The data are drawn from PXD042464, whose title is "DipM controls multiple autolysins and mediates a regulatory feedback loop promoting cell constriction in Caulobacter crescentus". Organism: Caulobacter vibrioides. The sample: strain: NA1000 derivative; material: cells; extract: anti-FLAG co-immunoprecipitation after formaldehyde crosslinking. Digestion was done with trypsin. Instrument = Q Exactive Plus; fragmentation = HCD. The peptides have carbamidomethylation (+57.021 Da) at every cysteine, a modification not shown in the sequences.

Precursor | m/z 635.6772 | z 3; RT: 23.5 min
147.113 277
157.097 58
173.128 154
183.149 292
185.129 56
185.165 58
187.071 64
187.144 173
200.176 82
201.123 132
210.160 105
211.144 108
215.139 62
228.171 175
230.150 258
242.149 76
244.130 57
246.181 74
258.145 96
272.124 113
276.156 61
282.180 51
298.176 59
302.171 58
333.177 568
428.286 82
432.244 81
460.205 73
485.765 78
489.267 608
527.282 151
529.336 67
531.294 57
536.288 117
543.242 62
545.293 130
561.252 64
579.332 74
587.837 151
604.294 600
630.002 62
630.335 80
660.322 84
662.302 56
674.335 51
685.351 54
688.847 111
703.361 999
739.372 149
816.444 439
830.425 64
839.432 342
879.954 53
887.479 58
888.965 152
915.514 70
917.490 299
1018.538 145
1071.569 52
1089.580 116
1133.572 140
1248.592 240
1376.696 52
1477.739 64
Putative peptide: KVSITKDDTTIVDGVGEK 99%
Chemical formula: C81H141N21O31 | Mass error: -0.2 ppm | Matched intensity: 85% | Protein: Chaperonin GroEL (groEL, B8H163) | Protein's organism: Caulobacter vibrioides | Measured neutral mass: 1904.010 Da
Assignments: {"147.11": "y1", "157.10": "internal GV", "173.13": "internal SI-CO", "187.07": "internal GE", "187.14": "internal IT-CO", "200.18": "a2", "201.12": "internal SI", "210.16": "b2-H2O", "211.14": "b2-NH3", "215.14": "internal IT", "228.17": "b2", "230.15": "internal TK", "244.13": "internal KD", "258.15": "y2-H2O", "272.12": "internal VDG", "276.16": "y2", "298.18": "b3-NH3", "302.17": "internal SIT", "333.18": "y3", "428.29": "b4", "432.24": "y4", "460.21": "internal TKDD", "485.77": "b9-H2O²⁺", "489.27": "y5", "529.34": "b5", "536.29": "b10-H2O²⁺", "545.29": "b10²⁺", "604.29": "y6", "630.00": "prec-NH3³⁺", "630.34": "prec-NH3³⁺ 13C", "685.35": "y7-H2O", "688.85": "y13²⁺", "703.36": "y7", "739.37": "y14²⁺", "816.44": "y8", "830.43": "y16-H2O²⁺", "839.43": "y16²⁺", "879.95": "b17²⁺", "887.48": "b8", "888.97": "y17²⁺", "917.49": "y9", "1018.54": "y10", "1071.57": "b10-H2O", "1089.58": "b10", "1133.57": "y11", "1248.59": "y12", "1376.70": "y13", "1477.74": "y14"}